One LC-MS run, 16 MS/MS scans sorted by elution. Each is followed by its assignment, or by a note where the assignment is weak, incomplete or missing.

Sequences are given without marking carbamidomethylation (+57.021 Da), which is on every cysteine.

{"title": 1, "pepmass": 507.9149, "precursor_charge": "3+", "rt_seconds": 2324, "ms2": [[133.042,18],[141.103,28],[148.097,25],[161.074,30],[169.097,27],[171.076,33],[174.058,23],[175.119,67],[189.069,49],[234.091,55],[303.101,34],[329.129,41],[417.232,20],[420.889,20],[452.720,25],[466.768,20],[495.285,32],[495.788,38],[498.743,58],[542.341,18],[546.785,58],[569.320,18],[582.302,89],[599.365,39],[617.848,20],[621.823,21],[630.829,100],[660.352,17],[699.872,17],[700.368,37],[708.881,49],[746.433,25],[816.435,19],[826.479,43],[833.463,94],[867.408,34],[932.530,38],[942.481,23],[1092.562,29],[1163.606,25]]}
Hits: {"CTPACVSFGPK[Dimethyl]NR": 0.85}
PTMs: dimethylation on K11 | Formula: C64H104N20O19S2 | Theoretical neutral mass: 1520.7228 Da | Mass error: +0.0 ppm | Protein's organism: Mus musculus | Neutral mass: 1520.723 Da
Labelled peaks: a1 (133.04); internal PA-CO (141.10); internal PA (169.10); y1 (175.12); a2 (234.09); internal PAC (329.13); y7 2+ (417.23); y11 3+ (420.89); y8 2+ (466.77); y4 (542.34); y9 2+ (546.79); y10 2+ (582.30); y5 (599.37); y11-H2O 2+ (621.82); y11 2+ (630.83); y6 (746.43); y7-NH3 (816.44); y7 (833.46); y8 (932.53); y9 (1092.56); y10 (1163.61)

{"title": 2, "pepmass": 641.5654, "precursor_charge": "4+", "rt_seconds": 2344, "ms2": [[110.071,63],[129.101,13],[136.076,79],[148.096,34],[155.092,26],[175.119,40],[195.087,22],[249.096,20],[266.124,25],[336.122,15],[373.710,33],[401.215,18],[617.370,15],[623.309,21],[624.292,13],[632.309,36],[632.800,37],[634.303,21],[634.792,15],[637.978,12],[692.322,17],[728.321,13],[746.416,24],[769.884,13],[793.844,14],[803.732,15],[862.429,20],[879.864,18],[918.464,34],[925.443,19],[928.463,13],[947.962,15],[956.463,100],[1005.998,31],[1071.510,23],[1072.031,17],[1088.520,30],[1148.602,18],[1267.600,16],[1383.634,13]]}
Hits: {"HQGVMVGMGQK[Dimethyl]DSYVGDEAQSK[Dimethyl]R": 0.80}
Neutral mass: 2562.232 Da
Labelled peaks: imm(H) (110.07); imm(Y) (136.08); y1 (175.12); b2-NH3 (249.10); b2 (266.12); y6 2+ (373.71); y5 (617.37); b6-H2O (634.30); y17 3+ (637.98); b13 2+ (692.32); y6 (746.42); y13 2+ (769.88); y15 2+ (862.43); y8 (918.46); y17-NH3 2+ (947.96); y17 2+ (956.46); y18 2+ (1006.00); y19 2+ (1071.51); b13 (1383.63)

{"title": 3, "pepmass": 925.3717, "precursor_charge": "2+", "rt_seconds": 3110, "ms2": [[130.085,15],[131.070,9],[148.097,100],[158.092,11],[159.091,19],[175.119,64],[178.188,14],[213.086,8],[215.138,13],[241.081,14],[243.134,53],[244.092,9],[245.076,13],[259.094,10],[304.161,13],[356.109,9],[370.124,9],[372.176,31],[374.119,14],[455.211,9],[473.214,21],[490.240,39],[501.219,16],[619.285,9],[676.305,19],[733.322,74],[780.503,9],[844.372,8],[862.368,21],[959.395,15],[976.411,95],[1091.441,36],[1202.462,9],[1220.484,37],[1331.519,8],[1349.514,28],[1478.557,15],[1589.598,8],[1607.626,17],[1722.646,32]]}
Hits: no reliable match
Neutral mass: 1848.729 Da

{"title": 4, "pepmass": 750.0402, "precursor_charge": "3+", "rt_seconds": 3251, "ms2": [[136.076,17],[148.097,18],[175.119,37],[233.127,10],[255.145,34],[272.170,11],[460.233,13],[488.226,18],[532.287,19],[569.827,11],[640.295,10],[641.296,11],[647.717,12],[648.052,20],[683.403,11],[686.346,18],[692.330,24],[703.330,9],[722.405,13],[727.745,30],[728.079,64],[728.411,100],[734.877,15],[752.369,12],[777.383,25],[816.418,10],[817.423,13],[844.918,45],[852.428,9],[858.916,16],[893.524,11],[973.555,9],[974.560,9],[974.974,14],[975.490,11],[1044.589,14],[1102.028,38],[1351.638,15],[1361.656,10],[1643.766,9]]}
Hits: {"R[Dimethyl]GDMPQR[Dimethyl]GGGGGSGGIGYPYPR": 0.35}
Neutral mass: 2247.099 Da
Labelled peaks: imm(Y) (136.08); y1 (175.12); y2-NH3 (255.15); y2 (272.17); a4 (460.23); b4 (488.23); y4 (532.29); b15 2+ (692.33); y6 (752.37); b17 2+ (777.38); b18 2+ (858.92); y15 (1351.64)

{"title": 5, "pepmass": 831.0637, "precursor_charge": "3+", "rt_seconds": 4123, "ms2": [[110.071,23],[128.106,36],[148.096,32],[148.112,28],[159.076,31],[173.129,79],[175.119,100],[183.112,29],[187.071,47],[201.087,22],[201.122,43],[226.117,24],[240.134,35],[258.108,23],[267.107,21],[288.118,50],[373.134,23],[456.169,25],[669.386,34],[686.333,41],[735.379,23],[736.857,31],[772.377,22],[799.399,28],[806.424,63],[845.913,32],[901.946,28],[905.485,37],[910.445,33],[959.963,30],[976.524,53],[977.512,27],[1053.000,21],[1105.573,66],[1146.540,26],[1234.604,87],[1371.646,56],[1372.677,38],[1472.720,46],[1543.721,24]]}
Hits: no peptide assigned
Neutral mass: 2490.169 Da

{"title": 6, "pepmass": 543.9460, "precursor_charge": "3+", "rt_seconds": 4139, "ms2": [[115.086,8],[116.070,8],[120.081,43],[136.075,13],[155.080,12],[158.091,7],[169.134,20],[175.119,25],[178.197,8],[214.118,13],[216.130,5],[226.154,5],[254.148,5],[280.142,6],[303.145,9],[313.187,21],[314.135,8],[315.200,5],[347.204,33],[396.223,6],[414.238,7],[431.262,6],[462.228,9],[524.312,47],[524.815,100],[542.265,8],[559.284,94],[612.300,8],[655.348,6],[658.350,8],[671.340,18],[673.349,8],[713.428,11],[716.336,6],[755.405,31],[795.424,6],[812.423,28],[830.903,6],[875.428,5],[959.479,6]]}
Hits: {"[Dimethyl]-NAVTQEFGPVPDTAR": 0.90}
PTMs: dimethylation on the N-terminus | Formula: C71H112N20O24 | Theoretical neutral mass: 1628.8158 Da | Mass error: +0.2 ppm | Protein's organism: Mus musculus | Neutral mass: 1628.816 Da
Labelled peaks: a1 (115.09); imm(F) (120.08); internal GP (155.08); y1-NH3 (158.09); y1 (175.12); b2 (214.12); internal GPV (254.15); y5 2+ (280.14); b3 (313.19); internal PDT (314.14); y3 (347.20); b4-H2O (396.22); b4 (414.24); y4 (462.23); y5-NH3 (542.27); y5 (559.28); y6 (658.35); b6 (671.34); y7 (755.41); y8 (812.42); b8 (875.43); y9 (959.48)

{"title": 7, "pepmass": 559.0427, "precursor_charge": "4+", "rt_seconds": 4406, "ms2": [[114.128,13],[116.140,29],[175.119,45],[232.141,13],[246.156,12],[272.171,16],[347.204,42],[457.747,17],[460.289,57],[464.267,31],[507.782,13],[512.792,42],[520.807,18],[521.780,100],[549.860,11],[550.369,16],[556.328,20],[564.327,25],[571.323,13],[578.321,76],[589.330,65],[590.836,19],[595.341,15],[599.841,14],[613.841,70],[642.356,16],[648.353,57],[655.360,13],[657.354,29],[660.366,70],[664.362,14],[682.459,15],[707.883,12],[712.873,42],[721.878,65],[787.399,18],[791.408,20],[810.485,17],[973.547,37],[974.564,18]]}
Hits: {"DQK[Dimethyl]K[Dimethyl]TQEQLASEMAELTAR": 0.80}
Neutral mass: 2232.142 Da
Labelled peaks: y1 (175.12); y2 (246.16); y3 (347.20); b7 2+ (457.75); y4 (460.29); b8 2+ (521.78); y5-H2O (571.32); b9 2+ (578.32); y5 (589.33); b10 2+ (613.84); y6-H2O (642.36); b11-H2O 2+ (648.35); b11 2+ (657.35); y6 (660.37); b12-H2O 2+ (712.87); b12 2+ (721.88); b13 2+ (787.40); y7 (791.41)

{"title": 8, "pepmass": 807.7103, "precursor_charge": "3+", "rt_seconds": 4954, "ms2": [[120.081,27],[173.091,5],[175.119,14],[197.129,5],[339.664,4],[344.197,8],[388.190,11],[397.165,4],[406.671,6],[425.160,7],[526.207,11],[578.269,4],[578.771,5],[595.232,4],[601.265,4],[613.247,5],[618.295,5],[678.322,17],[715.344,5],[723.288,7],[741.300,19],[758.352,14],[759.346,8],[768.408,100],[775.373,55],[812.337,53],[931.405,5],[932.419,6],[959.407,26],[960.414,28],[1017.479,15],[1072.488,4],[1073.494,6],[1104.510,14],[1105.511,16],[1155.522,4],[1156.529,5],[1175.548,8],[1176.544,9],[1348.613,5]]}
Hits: {"[Dimethyl]-M[Oxidation]NHTSQAFITAASGGQPPNYER": 0.40}
Neutral mass: 2420.109 Da
Labelled peaks: imm(F) (120.08); y1 (175.12); y5 2+ (339.66); y6 2+ (388.19); internal PPNYE (601.27); y5 (678.32); y6-NH3 (758.35); y6 (775.37); y9 (1017.48); y10 (1104.51); y10 isotope (1105.51); b10 (1175.55); b10 isotope (1176.54)

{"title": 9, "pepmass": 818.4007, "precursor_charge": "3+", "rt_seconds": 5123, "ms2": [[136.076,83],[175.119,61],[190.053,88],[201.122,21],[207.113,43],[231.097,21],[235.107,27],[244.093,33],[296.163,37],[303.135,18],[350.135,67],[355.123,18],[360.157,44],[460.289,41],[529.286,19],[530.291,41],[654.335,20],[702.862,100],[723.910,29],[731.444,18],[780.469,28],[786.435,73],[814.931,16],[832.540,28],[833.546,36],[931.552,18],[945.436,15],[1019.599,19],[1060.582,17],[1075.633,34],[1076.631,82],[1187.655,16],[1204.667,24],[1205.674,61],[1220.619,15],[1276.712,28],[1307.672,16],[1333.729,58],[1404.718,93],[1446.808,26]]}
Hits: {"YADLTEDQLPSCESLK[Dimethyl]DTIAR": 0.85}
PTMs: dimethylation on K16 | Formula: C104H169N27O39S | Theoretical neutral mass: 2452.1792 Da | Mass error: +0.4 ppm | Protein's organism: Mus musculus | Neutral mass: 2452.180 Da
Labelled peaks: imm(Y) (136.08); y1 (175.12); internal SL (201.12); a2 (207.11); internal TE (231.10); b2 (235.11); internal DQ (244.09); b3 (350.14); y4 (460.29); y11 2+ (654.34); y12 2+ (702.86); y6 (731.44); y14-NH3 2+ (814.93); y8 (931.55); y10 (1220.62); y11 (1307.67); y12 (1404.72)

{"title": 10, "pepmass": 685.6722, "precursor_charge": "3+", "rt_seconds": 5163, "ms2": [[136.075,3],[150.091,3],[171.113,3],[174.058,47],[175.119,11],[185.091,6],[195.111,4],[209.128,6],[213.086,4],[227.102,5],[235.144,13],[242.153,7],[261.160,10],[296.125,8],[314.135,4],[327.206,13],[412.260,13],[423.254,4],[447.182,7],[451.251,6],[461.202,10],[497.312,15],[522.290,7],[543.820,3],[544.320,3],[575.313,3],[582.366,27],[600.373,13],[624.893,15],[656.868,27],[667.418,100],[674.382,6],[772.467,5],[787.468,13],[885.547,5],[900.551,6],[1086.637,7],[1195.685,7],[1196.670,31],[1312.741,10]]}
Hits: {"DPTANEDPEWILVEK[Dimethyl]DR": 0.85}
PTMs: dimethylation on K15 | Formula: C90H139N23O32 | Theoretical neutral mass: 2053.9956 Da | Mass error: -0.4 ppm | Protein's organism: Mus musculus | Neutral mass: 2053.995 Da
Labelled peaks: y1 (175.12); a2 (185.09); b2 (213.09); b3-H2O (296.13); b3 (314.14); y8 2+ (543.82); y8 2+ isotope (544.32); y4 (575.31); y10 2+ (656.87); y5 (674.38); y6 (787.47); y7 (900.55); y8 (1086.64); y10 (1312.74)

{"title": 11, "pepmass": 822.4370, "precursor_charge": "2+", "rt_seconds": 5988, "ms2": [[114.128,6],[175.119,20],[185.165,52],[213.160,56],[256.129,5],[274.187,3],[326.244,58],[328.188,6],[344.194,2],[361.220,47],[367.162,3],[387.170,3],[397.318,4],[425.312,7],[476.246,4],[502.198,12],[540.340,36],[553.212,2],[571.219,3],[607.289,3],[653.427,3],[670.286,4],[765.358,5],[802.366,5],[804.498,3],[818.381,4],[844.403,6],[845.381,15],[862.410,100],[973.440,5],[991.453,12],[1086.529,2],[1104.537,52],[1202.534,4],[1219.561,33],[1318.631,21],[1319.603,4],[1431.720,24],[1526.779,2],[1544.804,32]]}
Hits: {"[Dimethyl]-AILVDLEPGTMDSVR": 0.90}
PTMs: dimethylation on the N-terminus | Formula: C71H122N18O24S | Theoretical neutral mass: 1642.8600 Da | Mass error: -0.3 ppm | Neutral mass: 1642.859 Da
Labelled peaks: y1 (175.12); a2 (185.17); b2 (213.16); internal PGT (256.13); y2 (274.19); b3 (326.24); internal LVD (328.19); y3-NH3 (344.19); y3 (361.22); internal PGTM (387.17); a4 (397.32); b4 (425.31); y4 (476.25); internal PGTMD (502.20); b5 (540.34); y5 (607.29); b6 (653.43); y7 (765.36); y8-H2O (844.40); y8-NH3 (845.38); y8 (862.41); y9-H2O (973.44); y9 (991.45); y10-H2O (1086.53); y10 (1104.54); y11-NH3 (1202.53); y11 (1219.56); y12 (1318.63); y13 (1431.72); y14-H2O (1526.78); y14 (1544.80)

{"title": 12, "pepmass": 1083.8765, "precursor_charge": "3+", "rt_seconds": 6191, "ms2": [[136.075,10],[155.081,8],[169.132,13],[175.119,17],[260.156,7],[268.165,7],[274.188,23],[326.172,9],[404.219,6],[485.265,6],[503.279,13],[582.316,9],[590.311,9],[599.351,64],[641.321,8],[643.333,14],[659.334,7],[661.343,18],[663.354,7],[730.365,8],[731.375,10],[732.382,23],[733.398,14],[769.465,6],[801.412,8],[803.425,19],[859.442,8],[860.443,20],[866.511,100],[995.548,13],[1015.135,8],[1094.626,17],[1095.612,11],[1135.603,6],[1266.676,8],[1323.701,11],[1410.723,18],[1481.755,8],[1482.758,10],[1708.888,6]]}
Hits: {"[Dimethyl]-TQGSVSAAAGPVGGGGGAMGGLASGGDVEPGLPVEVR": 0.40}
Neutral mass: 3248.608 Da
Labelled peaks: internal GP (155.08); y1 (175.12); internal PGL (268.17); y2 (274.19); internal VEP (326.17); y4-NH3 (485.27); y5-NH3 (582.32); y5 (599.35); b7-H2O (641.32); b7 (659.33); b8 (730.37); y15-H2O 2+ (732.38); y7 (769.47); b9 (801.41); y8 (866.51); y9 (995.55); y10 (1094.63); y12 (1266.68); y13 (1323.70); b18 (1410.72); y15 (1481.76); y15 isotope (1482.76); y18 (1708.89)

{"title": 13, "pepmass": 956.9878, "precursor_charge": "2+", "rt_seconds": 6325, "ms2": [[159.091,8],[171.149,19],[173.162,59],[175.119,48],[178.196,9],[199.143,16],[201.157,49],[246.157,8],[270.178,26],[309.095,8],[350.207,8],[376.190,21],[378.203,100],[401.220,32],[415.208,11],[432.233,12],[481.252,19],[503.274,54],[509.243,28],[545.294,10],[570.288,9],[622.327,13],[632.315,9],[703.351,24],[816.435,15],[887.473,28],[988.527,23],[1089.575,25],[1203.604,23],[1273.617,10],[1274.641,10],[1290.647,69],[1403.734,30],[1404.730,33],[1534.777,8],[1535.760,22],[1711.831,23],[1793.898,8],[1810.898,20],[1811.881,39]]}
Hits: {"[Dimethyl:2H(4)]-AVCM[Oxidation]LSNTTAIAEAWAR": 0.90}
PTMs: a deuterated dimethyl label on the N-terminus and oxidation on M4 | Formula: C81H129[2H]4N23O26S2 | Theoretical neutral mass: 1911.9485 Da | Mass error: +6.6 ppm | Neutral mass: 1911.961 Da
Labelled peaks: imm(W) (159.09); y1 (175.12); y2 (246.16); y3-NH3 (415.21); y3 (432.23); y4 (503.27); y10 2+ (545.29); y5 (632.32); y6 (703.35); y7 (816.44); y8 (887.47); y9 (988.53); y10 (1089.58); y11 (1203.60); y12-NH3 (1273.62); y12 (1290.65); y13 (1403.73); y13 isotope (1404.73)

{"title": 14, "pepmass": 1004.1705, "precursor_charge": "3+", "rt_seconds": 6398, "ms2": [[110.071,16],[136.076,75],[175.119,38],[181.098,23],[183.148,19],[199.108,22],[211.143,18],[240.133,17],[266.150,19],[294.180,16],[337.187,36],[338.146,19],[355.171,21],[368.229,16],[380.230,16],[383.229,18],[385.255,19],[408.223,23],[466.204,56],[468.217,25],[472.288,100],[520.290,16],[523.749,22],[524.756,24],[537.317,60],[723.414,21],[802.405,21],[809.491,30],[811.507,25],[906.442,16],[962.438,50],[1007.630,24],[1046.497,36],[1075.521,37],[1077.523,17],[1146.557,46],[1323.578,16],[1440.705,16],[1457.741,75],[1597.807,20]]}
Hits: no confident match
Neutral mass: 3009.490 Da

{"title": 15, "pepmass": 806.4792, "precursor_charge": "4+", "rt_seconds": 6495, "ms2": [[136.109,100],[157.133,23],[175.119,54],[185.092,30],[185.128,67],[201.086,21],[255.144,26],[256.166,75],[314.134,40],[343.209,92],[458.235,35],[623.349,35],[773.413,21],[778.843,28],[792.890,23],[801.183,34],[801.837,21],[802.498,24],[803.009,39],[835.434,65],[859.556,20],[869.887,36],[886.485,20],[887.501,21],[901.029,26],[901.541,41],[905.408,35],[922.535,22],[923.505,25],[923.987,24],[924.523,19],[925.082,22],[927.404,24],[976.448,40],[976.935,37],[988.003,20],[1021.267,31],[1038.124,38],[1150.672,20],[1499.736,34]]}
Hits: {"[Dimethyl:2H(4)]-MQLK[Dimethyl:2H(4)]PMEINPEMLNK[Dimethyl:2H(4)]VLAK[Dimethyl:2H(4)]LGVAGQWR": 0.40}
Neutral mass: 3221.888 Da
Labelled peaks: a1 (136.11); y1 (175.12); y7 (773.41); y8 (886.49); b7 (922.54)

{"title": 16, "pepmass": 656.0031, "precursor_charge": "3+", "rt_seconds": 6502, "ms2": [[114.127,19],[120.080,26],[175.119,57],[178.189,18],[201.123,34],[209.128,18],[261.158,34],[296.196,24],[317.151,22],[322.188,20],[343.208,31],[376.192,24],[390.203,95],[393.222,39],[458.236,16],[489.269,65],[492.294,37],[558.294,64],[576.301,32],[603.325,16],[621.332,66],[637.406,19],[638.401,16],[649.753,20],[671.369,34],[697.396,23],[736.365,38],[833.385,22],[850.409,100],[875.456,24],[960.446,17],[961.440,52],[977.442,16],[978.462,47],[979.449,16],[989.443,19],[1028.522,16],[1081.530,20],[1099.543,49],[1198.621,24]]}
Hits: {"VFE[Methyl]VSLADLQNDEVAFR": 0.50}
Neutral mass: 1964.987 Da
Labelled peaks: imm(F) (120.08); y1 (175.12); internal SL (201.12); y2 (322.19); y3-NH3 (376.19); b3 (390.20); y3 (393.22); b4 (489.27); y4 (492.29); b5-H2O (558.29); b5 (576.30); y5-H2O (603.33); y5 (621.33); b6-H2O (671.37); y6 (736.37); y7-NH3 (833.39); y7 (850.41); b8 (875.46); y8-H2O (960.45); y8-NH3 (961.44); y8 (978.46)

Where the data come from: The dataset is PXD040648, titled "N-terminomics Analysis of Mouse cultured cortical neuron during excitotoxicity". Derived from Mus musculus. The sample: strain: C57BL/6; material: primary cortical neurons (embryonic, 7 days in vitro); medium: neurobasal medium with B27; extract: N-terminal peptide enrichment (TAILS); fraction: fraction 1. Digest: trypsin. The spectra come from LTQ Orbitrap, and fragmentation was by HCD.